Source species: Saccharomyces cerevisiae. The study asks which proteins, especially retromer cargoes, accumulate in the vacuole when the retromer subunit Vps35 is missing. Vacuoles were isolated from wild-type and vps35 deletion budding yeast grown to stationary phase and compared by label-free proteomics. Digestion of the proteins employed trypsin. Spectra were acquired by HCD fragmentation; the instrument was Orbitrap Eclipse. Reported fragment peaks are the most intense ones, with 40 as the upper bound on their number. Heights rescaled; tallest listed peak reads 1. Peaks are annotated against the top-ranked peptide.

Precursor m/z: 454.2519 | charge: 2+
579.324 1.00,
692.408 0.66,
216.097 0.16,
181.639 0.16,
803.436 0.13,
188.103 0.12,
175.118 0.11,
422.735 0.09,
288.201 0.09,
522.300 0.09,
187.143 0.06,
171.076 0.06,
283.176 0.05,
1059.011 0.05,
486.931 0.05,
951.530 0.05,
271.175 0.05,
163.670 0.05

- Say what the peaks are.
  y1	175.118
y2	288.201
y4	522.300
y5	579.324
y6	692.408
b2	216.097
y2-17	271.175
a2	188.103

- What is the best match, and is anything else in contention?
  1) NTLGSFIR: 99%

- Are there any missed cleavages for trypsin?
  None present.